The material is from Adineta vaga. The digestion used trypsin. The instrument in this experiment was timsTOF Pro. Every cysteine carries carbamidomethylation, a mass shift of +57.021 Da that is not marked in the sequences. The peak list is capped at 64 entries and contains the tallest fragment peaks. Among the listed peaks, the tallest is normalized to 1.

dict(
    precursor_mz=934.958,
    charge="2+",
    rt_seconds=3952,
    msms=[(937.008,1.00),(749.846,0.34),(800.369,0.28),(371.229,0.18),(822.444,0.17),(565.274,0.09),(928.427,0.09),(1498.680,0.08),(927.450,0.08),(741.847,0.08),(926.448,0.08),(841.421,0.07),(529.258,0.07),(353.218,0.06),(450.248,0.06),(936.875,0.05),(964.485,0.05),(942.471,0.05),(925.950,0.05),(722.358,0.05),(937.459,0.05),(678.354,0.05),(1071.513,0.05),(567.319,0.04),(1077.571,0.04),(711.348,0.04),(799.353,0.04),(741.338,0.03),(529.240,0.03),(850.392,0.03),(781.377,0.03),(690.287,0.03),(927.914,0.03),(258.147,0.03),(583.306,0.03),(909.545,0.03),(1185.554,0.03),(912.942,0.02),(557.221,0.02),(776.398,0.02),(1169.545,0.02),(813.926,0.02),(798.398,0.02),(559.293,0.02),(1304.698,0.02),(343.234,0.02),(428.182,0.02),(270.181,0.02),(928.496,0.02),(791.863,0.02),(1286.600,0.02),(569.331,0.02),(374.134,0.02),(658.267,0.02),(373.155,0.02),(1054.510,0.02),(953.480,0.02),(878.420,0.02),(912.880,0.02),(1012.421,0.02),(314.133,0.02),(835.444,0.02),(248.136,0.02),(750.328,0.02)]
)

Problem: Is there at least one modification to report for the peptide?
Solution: No.

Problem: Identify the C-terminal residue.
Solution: Arginine, R.

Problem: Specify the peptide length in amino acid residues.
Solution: It contains 16 residues.

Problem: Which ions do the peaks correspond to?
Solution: 450.248 (y3), 565.274 (y4), 678.354 (y5), 841.421 (y6), 942.471 (y7), 1071.513 (y8), 1185.554 (y9), 1286.600 (y10), 1498.680 (y12), 749.846 (y12^2), 800.369 (y13^2), 878.420 (y15^2), 270.181 (b3), 371.229 (b4), 583.306 (b6), 798.398 (b8), 927.450 (b9), 741.338 (y12-17^2), 791.863 (y13-17^2), 353.218 (b4-18), 781.377 (b8-17), 343.234 (a4), 925.950 (precursor-18^2), 926.448 (precursor-17^2), 258.147 (internal GVT), 314.133 (internal TPD), 557.221 (internal PDTNE), 658.267 (internal PDTNET)

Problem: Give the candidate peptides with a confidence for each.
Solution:
#1 LGVTPDTNETYLDQFR, confident, 99%

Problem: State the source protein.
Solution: WASH complex subunit 7 (XAT740_LOCUS29918, A0A815F5W1, Adineta ricciae), residues 902 to 917 (other genes whose proteins hold it: 9).

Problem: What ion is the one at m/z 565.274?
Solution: m/z 565.274: y4, the last 4 residues (DQFR), charge 1+.